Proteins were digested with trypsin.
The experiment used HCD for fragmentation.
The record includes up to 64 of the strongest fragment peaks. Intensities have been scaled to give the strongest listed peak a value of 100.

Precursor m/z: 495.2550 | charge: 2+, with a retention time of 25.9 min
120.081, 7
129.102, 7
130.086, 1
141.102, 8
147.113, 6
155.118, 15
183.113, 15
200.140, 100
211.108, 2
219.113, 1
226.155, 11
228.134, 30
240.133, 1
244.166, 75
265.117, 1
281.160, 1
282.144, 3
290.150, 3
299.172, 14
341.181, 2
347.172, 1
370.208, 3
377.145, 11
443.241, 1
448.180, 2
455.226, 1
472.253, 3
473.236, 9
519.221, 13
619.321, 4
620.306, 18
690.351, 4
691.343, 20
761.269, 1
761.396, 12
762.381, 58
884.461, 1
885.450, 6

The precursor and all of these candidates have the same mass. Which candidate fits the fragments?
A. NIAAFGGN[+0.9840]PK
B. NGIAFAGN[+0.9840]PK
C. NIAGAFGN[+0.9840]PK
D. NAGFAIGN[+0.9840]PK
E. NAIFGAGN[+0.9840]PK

A

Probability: 0.99
Peak annotations: 120.08 imm. F | 129.10 y1-H2O | 130.09 y1-NH3 | 147.11 y1 | 200.14 a2 | 211.11 b2-NH3 | 219.11 int. AF | 226.16 y2-H2O | 228.13 b2 | 244.17 y2 | 281.16 b3-H2O | 282.14 b3-NH3 | 290.15 int. AAF | 299.17 b3 | 341.18 y3-H2O | 347.17 int. AAFG | 370.21 b4 | 377.15 int. FGGN[+0.9840] | 473.24 y5 | 620.31 y6 | 691.34 y7 | 762.38 y8